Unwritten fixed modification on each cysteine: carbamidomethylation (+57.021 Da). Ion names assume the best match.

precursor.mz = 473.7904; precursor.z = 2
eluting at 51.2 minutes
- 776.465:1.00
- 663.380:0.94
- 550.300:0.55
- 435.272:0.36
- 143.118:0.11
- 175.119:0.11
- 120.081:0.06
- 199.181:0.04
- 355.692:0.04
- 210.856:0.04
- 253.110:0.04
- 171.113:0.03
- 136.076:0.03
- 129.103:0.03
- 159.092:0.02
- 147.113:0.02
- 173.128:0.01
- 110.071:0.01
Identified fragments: 175.119: y1; 435.272: y3; 550.300: y4; 663.380: y5; 776.465: y6; 171.113: b2; 143.118: a2; 120.081: immonium F
Peptide matches:
* GIILDFLR [firm]
Modified residues: none | Elemental formula: C45H75N11O11 | Protein match: Carbohydrate kinase PfkB domain-containing protein (PPAR00522_LOCUS4051, A0A7S0YBN2) | Measured neutral mass: 945.566 Da

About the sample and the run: Sample source (organism): Polytomella sp. SAG 198.80. The sample: strain: SAG 198.80; material: cells; medium: HBP medium with butyrate (1 gC/L); time: exponential growth phase. The protease used was trypsin. For these measurements the instrument was Q Exactive HF.